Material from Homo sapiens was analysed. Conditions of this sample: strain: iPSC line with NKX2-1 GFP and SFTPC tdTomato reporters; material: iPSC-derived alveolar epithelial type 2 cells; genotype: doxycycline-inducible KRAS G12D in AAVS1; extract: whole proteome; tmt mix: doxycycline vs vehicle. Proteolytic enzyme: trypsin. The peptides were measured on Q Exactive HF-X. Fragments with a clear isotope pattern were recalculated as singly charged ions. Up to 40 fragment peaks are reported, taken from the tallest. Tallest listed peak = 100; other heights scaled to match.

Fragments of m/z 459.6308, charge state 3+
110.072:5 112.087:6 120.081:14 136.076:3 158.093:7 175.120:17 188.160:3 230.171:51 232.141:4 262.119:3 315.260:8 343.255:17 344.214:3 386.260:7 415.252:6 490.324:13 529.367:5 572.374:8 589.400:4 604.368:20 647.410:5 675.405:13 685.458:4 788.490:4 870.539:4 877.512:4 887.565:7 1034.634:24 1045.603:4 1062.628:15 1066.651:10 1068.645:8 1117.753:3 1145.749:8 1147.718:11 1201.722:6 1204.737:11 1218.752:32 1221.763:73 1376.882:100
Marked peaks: {"y1": 175.120, "y2": 232.141, "y3": 589.400, "y6": 887.565, "y7": 1034.634, "b1": 343.255, "b2": 490.324, "b3": 604.368, "b4": 675.405, "b5": 788.490, "b6": 1145.749, "y1-NH3": 158.093, "y3-NH3": 572.374, "y4-NH3": 685.458, "y6-NH3": 870.539, "a1": 315.260, "a4": 647.410, "a6": 1117.753, "parent": 1376.882, "imm R-NH3": 112.087, "imm F": 120.081, "intact tag": 230.171}
Best hit: (tmt)-LFNALK(tmt)GR (prob. 80%) / (tmt)-LFNAIK(tmt)GR (prob. 15%)